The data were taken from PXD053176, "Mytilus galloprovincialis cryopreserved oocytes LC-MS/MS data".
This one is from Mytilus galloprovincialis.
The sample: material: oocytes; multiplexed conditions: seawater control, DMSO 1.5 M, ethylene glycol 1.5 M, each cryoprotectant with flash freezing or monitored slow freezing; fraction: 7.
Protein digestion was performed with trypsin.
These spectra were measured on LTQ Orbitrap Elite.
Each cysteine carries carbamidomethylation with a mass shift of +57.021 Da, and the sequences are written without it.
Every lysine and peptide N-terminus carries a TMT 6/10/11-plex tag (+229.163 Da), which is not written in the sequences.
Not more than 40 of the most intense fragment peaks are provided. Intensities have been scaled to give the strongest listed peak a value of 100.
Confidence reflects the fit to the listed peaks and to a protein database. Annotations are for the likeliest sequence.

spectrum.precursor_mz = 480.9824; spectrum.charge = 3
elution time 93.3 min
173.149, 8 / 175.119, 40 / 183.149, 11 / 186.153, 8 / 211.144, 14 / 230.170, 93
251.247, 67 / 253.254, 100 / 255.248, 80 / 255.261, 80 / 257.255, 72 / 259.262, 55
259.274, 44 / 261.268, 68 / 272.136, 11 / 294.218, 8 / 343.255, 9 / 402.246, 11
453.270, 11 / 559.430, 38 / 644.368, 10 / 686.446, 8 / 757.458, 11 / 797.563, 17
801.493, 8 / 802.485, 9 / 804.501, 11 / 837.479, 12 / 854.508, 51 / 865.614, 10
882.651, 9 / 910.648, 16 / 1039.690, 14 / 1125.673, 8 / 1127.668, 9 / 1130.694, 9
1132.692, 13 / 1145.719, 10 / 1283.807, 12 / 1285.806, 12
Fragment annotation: 175.119 [y1], 402.246 [y3], 644.368 [y5], 757.458 [y6], 854.508 [y7], 294.218 [b1^2+], 797.563 [b3], 910.648 [b4], 1039.690 [b5], 272.136 [y2-NH3], 837.479 [y7-NH3], 559.430 [a1], 882.651 [a4], 453.270 [int(PLLE)], 230.170 [cleaved tag]
Likeliest peptide: KPLLELNR (confidence 0.99)
Calculated mass: 1439.9230 Da; Precursor mass error: +1.7 ppm; Organism: Mytilus galloprovincialis; Measured neutral mass: 1439.925 Da